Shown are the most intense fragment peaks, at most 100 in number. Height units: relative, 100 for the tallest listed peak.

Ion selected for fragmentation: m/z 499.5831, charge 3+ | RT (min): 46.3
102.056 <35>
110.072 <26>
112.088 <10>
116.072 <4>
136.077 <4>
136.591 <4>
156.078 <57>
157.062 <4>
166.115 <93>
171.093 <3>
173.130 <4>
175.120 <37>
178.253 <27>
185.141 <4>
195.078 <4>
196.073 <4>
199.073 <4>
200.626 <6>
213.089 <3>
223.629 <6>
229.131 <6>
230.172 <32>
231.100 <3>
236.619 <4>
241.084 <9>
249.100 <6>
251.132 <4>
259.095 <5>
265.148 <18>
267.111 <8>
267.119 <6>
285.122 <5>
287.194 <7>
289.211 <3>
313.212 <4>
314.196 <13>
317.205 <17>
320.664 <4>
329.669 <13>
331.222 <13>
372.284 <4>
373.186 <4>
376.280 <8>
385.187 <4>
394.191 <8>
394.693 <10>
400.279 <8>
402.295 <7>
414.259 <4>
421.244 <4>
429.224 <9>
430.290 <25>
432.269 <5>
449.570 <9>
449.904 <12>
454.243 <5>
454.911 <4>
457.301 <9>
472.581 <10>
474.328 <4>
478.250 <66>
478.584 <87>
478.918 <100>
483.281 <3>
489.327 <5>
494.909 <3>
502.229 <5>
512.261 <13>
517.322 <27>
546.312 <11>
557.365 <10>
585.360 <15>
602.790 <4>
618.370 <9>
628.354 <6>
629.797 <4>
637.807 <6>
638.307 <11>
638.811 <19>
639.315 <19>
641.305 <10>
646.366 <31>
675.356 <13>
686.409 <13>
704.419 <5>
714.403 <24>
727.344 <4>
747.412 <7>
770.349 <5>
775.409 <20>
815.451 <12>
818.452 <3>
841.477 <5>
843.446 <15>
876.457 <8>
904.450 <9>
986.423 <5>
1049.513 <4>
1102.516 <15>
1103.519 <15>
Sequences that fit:
  (tmt)-SLSEEEM(ox)DRR (0.99)
Modifications: a TMT 6/10/11-plex tag on the N-terminus and oxidation on M7; Molecular formula: C56[13C]4H102N17[15N]O24S; Share of listed intensity explained: 54%; Source protein: Quinolinate synthase (nadA, B8FY93); Taxon: Desulfitobacterium hafniense; Specificity: one end was not made by the enzyme
Peak labels:
102.056	immonium E
112.088	immonium R-17
166.115	y2(2+)
175.120	y1
223.629	y3(2+)
230.172	cleaved tag
289.211	a1
313.212	y2-18
314.196	y2-17
317.205	b1
331.222	y2
402.295	a2
429.224	y3-17
430.290	b2
478.250	prec-64(3+)
478.584	prec-64(3+) isotope
478.918	prec-64(3+) 2nd isotope
489.327	a3
517.322	b3
618.370	a4
628.354	b4-18
646.366	b4
747.412	a5
775.409	b5
876.457	a6
904.450	b6
1102.516	b8-64
1103.519	b8-64 isotope

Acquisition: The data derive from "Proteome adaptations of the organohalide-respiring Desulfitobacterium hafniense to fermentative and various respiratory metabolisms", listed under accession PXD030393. Sample origin: Desulfitobacterium hafniense DCB-2. Sample details: strain: DCB-2; material: cells; extract: OFF-Gel peptide fraction; fraction: 02. Peptides were produced with trypsin as the protease. Precursors were fragmented using HCD; instrument: Orbitrap Fusion Lumos.